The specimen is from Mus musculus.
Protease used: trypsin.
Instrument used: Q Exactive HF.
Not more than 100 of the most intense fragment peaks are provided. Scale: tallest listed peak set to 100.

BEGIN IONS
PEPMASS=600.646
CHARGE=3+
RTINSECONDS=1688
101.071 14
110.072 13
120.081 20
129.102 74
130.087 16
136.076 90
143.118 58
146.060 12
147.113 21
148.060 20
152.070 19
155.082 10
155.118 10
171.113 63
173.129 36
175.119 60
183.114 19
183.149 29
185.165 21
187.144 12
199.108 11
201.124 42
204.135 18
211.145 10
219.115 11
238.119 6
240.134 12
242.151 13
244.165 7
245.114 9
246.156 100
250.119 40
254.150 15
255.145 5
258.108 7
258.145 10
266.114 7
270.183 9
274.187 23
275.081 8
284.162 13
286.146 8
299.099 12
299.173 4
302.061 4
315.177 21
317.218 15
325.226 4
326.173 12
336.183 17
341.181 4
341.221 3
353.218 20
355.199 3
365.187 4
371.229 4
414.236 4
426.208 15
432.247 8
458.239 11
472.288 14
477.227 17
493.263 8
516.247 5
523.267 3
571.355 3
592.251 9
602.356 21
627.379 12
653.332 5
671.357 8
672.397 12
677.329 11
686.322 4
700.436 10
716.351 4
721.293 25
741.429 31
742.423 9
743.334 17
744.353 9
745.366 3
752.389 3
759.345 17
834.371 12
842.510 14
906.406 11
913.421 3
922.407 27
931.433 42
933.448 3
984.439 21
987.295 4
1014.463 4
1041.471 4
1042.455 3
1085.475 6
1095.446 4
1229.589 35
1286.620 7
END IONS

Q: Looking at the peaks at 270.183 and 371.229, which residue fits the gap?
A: The gap equals 101.046 and corresponds to threonine (T), which has a residue mass of 101.048.

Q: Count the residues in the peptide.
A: Residue count: 18.

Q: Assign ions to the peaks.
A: 175.119 -> y1 | 246.156 -> y2 | 458.239 -> y4 | 671.357 -> y6 | 336.183 -> y6^2 | 516.247 -> y10^2 | 1229.589 -> y12 | 171.113 -> b2 | 270.183 -> b3 | 371.229 -> b4 | 913.421 -> y9-17 | 1014.463 -> y10-17 | 353.218 -> b4-18 | 143.118 -> a2 | 426.208 -> internal DGRP

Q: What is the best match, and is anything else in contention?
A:
1. GLVTVTPTTGSDGRPDAR	0.99

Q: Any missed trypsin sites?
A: No missed sites.

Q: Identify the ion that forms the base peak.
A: The peak at m/z 246.156 comes from y2, that is, the last 2 residues (AR), charge 1+.

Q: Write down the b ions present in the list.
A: b2, b3 and b4.

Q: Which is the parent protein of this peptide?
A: Dipeptidyl peptidase 3 (Dpp3, Q99KK7), residues 585 to 602.